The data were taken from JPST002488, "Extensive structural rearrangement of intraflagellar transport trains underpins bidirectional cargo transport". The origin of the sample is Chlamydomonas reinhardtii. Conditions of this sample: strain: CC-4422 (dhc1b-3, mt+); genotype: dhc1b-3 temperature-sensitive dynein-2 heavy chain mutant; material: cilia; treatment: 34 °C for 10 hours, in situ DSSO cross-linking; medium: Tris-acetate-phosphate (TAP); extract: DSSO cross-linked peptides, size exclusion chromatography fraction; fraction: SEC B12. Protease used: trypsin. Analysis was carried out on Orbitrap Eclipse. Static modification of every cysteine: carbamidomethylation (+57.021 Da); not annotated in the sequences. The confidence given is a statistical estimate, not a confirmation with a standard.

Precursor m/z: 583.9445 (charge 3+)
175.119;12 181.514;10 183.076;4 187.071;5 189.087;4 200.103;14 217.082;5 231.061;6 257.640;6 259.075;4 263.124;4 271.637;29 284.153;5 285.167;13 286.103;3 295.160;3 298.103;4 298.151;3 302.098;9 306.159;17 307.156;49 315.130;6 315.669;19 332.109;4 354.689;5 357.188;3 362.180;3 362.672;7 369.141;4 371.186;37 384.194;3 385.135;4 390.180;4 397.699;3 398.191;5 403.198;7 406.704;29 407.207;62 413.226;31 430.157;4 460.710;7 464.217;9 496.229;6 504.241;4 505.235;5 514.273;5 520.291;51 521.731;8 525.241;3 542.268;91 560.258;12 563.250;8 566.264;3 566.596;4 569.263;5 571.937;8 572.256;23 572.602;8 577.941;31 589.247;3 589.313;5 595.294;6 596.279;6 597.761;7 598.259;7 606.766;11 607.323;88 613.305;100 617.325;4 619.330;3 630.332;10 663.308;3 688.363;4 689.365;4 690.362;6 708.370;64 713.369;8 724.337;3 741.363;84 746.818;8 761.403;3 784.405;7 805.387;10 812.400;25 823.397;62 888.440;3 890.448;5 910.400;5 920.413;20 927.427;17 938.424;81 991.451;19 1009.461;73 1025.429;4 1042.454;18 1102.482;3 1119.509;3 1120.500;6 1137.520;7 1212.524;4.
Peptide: RQQEAQADDTSLTMR
Estimated confidence: 99%
Formula: C68H116N24O28S | Explained intensity: 90% | Bonds covered: 13 of 14 | Protein match: SAM domain-containing protein (CHLRE_16g687966v5, A0A2K3CW66) | Position in protein: 194-208 | Protein's organism: Chlamydomonas reinhardtii | Residues whose order the peaks leave open: R1-Q2
Identified fragments:
- 175.119: y1
- 187.071: AD internal
- 189.087: TS internal
- 200.103: AQ internal
- 217.082: DT internal
- 231.061: DD internal
- 263.124: b4-17^2+
- 271.637: b4^2+
- 285.167: b2
- 295.160: y5-18^2+
- 298.151: b5-18^2+
- 302.098: ADD internal
- 306.159: y2
- 307.156: b5^2+
- 315.130: QAD internal
- 332.109: DDT internal
- 354.689: y6^2+
- 362.180: b6-18^2+
- 362.672: b6-17^2+
- 371.186: b6^2+
- 390.180: y3-17
- 397.699: b7-18^2+
- 398.191: b7-17^2+
- 403.198: y7-18^2+
- 406.704: b7^2+
- 407.207: y3
- 413.226: b3
- 430.157: QADD internal
- 460.710: y8-18^2+
- 464.217: b8^2+
- 496.229: y9-18^2+
- 505.235: y9^2+
- 514.273: a4
- 520.291: y4
- 521.731: b9^2+
- 525.241: b4-17
- 542.268: b4
- 560.258: y10-18^2+
- 563.250: b10-18^2+
- 569.263: y10^2+
- 572.256: b10^2+
- 577.941: parent-18^3+
- 589.313: y5-18
- 595.294: b5-18
- 596.279: b5-17
- 606.766: b11-18^2+
- 607.323: y5
- 613.305: b5
- 663.308: b12-18^2+
- 690.362: y6-18
- 708.370: y6
- 713.369: a6
- 724.337: b6-17
- 741.363: b6
- 784.405: a7
- 805.387: y7-18
- 812.400: b7
- 823.397: y7
- 910.400: b8-17
- 920.413: y8-18
- 927.427: b8
- 938.424: y8
- 991.451: y9-18
- 1009.461: y9
- 1025.429: b9-17
- 1042.454: b9
- 1119.509: y10-18
- 1120.500: y10-17
- 1137.520: y10
- 1212.524: b11-18